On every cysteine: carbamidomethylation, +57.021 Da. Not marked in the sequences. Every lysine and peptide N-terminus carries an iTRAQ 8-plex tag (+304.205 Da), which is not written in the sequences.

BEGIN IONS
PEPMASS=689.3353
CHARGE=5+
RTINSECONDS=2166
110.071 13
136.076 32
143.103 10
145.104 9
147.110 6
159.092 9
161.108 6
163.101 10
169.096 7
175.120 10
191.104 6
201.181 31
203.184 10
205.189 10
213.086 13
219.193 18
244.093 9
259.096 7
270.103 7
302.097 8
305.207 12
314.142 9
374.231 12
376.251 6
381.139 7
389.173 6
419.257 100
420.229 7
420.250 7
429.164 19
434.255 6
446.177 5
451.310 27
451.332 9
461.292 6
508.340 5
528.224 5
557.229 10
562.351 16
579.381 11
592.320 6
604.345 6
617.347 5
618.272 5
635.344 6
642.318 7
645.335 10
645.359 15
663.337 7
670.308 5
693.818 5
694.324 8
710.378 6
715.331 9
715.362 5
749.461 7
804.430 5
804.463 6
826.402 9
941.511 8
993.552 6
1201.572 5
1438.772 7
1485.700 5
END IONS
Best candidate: NPEPSEDQIAYEGPDFQDLDEGLQK
How sure: fairly confident, 90%
Runners-up: nothing close
Mods: only the fixed ones | Elemental formula: C136[13C]14H228N36[15N]2O54 | Calculated monoisotopic mass: 3441.6673 Da | Precursor error: -7.9 ppm | Intensity explained: 33% | Bonds covered: 5 of 24 | Neutral mass: 3441.640 Da | Residues the ladder does not order: P2-E3, P4-Q8, I9-L19, D20-L23, Q24-K25
Peak labels:
- imm. Y, 136.076
- int DEG, 302.097
- b1, 419.257
- int PSED, 429.164
- y2-NH3, 562.351
- y2, 579.381
- a3, 617.347
- b3, 645.359
- int PSEDQI, 670.308
- y6, 993.552
- b8, 1201.572

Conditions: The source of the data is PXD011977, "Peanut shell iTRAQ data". Sample origin: Arachis hypogaea. Experimental condition: run type: fraction series; material: shell; extract: high-pH reversed-phase peptide fraction; itraq channels: mixed treatment conditions. Digestion was done with trypsin. Acquisition was done on TripleTOF 5600.